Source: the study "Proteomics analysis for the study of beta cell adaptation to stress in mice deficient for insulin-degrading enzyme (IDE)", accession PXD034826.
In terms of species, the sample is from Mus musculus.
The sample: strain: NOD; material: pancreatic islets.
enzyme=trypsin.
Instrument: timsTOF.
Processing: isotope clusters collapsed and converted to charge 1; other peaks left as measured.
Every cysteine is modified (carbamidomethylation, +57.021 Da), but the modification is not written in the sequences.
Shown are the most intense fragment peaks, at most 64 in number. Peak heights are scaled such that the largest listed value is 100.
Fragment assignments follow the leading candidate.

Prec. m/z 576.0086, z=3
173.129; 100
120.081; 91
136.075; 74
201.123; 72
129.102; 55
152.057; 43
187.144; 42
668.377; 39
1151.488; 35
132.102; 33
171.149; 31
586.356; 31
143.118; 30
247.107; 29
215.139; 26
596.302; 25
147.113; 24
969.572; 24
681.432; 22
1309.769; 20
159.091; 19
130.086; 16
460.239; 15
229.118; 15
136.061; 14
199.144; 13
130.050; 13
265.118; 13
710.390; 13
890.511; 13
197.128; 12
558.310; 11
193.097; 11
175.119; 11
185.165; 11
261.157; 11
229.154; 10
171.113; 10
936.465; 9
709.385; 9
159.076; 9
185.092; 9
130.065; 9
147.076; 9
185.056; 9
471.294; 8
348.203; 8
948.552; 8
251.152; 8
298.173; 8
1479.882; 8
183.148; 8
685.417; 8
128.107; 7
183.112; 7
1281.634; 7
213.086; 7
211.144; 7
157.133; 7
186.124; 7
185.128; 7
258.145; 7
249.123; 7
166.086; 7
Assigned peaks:
129.102,y1-H2O
130.086,y1-NH3
147.113,y1
173.129,a2
183.112,b2-H2O
201.123,b2
258.145,internal GLS
471.294,y4-H2O
586.356,y5
685.417,y6
969.572,y9
Top hit: SIVGLSSLGVQVPDVKK
Conf.: fairly confident, 90%
Chemical formula: C77H136N20O24
Theoretical neutral mass: 1725.0036 Da
Error: +0.2 ppm
Explained intensity: 28%
Bond coverage: 5 of 16
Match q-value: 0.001
Measured neutral mass: 1725.004 Da
Order taken from the database: S1-I2, V3-L8, G9-Q11, P13-K16